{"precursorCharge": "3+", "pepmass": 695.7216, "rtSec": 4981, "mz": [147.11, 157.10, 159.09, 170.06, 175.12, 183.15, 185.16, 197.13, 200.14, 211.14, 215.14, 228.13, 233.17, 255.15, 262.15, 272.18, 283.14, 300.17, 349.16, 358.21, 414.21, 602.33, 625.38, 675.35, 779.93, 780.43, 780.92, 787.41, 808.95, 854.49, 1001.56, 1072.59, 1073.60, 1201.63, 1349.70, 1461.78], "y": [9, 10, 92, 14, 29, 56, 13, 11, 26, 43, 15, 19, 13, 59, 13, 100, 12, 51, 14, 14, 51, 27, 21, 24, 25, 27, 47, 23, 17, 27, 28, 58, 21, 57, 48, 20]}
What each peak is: immonium W 159.09, y1 175.12, LP-CO internal 183.15, LN-CO internal 200.14, LP internal 211.14, LN internal 228.13, y2 262.15, a2 272.18, b2 300.17, y3-NH3 358.21, b3 414.21, y5 625.38, y13++ 779.93, y13++ M+1 780.43, y7 854.49, y8 1001.56, y9 1072.59, y10 1201.63, y12 1461.78
Peptide call: WLNLPLFEAFTQHLLSR (0.99)
Chemical formula: C100H149N25O24; Monoisotopic mass: 2084.1207 Da; Precursor mass error: +10.7 ppm; Bond coverage: 11 of 16; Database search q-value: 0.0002; Source protein: FAST kinase domain-containing protein 4 (Tbrg4, Q91YM4); Measured neutral mass: 2084.143 Da

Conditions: Derived from Mus musculus. Sample conditions: strain: GAN-KP gastric cancer cells; material: extracellular vesicles from conditioned medium. Protease used: trypsin. Tandem mass spectra were obtained on Q Exactive.